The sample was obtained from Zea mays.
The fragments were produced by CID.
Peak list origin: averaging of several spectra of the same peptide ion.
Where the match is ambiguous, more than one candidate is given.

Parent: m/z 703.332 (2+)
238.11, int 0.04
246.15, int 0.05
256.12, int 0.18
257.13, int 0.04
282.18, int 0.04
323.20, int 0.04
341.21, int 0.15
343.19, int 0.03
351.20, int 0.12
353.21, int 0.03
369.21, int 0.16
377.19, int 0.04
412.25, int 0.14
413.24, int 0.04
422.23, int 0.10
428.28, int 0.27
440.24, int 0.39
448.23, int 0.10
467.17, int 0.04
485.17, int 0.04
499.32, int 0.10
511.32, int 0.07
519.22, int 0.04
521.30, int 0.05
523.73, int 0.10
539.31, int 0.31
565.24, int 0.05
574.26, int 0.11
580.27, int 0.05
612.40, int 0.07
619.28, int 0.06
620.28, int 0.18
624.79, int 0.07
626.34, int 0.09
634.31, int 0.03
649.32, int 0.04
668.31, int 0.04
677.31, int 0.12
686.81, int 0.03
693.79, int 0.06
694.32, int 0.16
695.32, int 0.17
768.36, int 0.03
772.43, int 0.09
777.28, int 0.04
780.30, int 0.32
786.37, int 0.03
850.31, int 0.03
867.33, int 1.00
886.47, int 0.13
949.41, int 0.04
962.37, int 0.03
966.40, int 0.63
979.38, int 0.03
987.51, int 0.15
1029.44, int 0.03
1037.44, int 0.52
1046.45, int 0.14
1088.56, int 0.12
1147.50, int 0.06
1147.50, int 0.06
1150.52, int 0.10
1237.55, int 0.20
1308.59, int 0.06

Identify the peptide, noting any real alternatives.
PASLAVSC[+57.0215]GDAMAR
How sure: 0.99
Could also be: n/a

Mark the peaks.
238.11 -> b(3)-H2O, 246.15 -> y(2), 256.12 -> b(3), 257.13 -> b(3) iso1, 341.21 -> a(4), 343.19 -> int(ASLA), 351.20 -> b(4)-H2O, 369.21 -> b(4), 377.19 -> y(3), 412.25 -> a(5), 413.24 -> a(5) iso1, 422.23 -> b(5)-H2O, 440.24 -> b(5), 448.23 -> y(4), 511.32 -> a(6), 519.22 -> y(10)++, 521.30 -> b(6)-H2O, 539.31 -> b(6), 619.28 -> y(12)++, 620.28 -> y(6), 626.34 -> b(7), 694.32 -> prec-H2O++, 768.36 -> b(8)-H2O, 780.30 -> y(7), 786.37 -> b(8), 850.31 -> y(8)-NH3, 867.33 -> y(8), 966.40 -> y(9), 1029.44 -> b(11), 1037.44 -> y(10), 1150.52 -> y(11), 1237.55 -> y(12), 1308.59 -> y(13)

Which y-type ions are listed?
y2, y3, y4, y6, y7, y8, y9, y10, y11, y12 and y13.

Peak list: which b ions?
b3, b4, b5, b6, b7, b8 and b11.